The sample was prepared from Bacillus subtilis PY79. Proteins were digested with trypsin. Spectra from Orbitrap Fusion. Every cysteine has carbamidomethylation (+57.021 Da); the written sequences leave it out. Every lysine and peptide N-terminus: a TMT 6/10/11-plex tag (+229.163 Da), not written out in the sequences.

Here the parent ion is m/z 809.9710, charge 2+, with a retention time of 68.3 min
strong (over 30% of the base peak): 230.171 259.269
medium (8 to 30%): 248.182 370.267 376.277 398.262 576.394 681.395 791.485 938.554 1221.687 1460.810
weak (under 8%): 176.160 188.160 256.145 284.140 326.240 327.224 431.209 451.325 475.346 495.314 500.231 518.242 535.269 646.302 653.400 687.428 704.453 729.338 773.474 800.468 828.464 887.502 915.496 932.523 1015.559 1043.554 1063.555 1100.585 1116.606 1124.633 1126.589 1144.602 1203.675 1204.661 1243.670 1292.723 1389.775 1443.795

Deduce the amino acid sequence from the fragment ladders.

For precursor m/z 809.9710 and charge 2+: neutral mass 1617.927 Da.

y series, read from the C-terminus, starting from water plus a proton (19.018):
y1 376.277: +357.259 = K(+229.16)
y2 475.346: +99.069 = V
y3 576.394: +101.048 = T
y4 704.453: +128.059 = Q
y5 791.485: +87.032 = S
y6 938.554: +147.069 = F
y7 1124.633: +186.079 = W
y8 1221.687: +97.054 = P
y9 1292.723: +71.036 = A
From the last y ion to the intact peptide (MH+): 326.21 = P with the terminal +229.16

Here is the b series, read from the N-terminus and starting from a proton (1.007):
b1 327.224: +326.217 = P with the terminal +229.16
b2 398.262: +71.038 = A
b3 495.314: +97.052 = P
b4 681.395: +186.081 = W
b5 828.464: +147.069 = F
b6 915.496: +87.032 = S
b7 1043.554: +128.058 = Q
b8 1144.602: +101.048 = T
b9 1243.670: +99.068 = V
Mass difference, last b ion to MH+ minus H2O: 357.25 = K(+229.16)

PAPWFSQTVK matches; calculated mass 1617.928 Da.

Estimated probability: 0.99
Matched peaks: 230.171: tag ion, 256.145: PW-28 internal, 284.140: PW internal, 327.224: b1, 370.267: a2, 376.277: y1, 398.262: b2, 431.209: PWF internal, 475.346: y2, 495.314: b3, 518.242: PWFS internal, 576.394: y3, 646.302: PWFSQ internal, 653.400: a4, 681.395: b4, 687.428: y4-17, 704.453: y4, 773.474: y5-18, 791.485: y5, 800.468: a5, 828.464: b5, 887.502: a6, 915.496: b6, 938.554: y6, 1015.559: a7, 1043.554: b7, 1116.606: a8, 1124.633: y7, 1126.589: b8-18, 1144.602: b8, 1203.675: y8-18, 1204.661: y8-17, 1221.687: y8, 1243.670: b9, 1292.723: y9